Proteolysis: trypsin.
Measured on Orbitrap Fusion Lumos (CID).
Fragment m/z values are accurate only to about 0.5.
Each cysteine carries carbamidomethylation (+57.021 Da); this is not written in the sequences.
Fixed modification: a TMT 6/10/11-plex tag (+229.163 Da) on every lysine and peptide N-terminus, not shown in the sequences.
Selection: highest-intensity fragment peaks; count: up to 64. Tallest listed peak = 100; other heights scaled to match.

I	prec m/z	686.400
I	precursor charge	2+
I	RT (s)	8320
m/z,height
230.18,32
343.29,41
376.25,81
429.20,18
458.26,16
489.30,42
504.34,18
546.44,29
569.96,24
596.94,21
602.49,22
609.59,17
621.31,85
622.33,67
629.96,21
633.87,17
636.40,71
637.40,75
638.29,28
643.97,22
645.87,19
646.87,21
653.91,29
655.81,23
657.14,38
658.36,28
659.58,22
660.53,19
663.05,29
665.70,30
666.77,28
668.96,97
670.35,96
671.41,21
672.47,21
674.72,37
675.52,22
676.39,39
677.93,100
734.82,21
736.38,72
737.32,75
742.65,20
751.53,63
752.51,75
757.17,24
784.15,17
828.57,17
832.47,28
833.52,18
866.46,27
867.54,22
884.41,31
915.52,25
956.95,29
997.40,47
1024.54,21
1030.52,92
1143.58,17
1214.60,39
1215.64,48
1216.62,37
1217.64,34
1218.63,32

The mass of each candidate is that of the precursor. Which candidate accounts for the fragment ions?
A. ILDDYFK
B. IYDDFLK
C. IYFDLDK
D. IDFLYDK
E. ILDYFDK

Candidate B. Number of matched b and y ions: 3 for A, 8 for B, 3 for C, 4 for D and 5 for E.

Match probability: 99%
Marked peaks: b1+ = 343.29 | y1+ = 376.25 | y2+ = 489.30 | b3+ = 621.31 | y3+ = 636.40 | b4+ = 736.38 | y4+ = 751.53 | y5+ = 866.46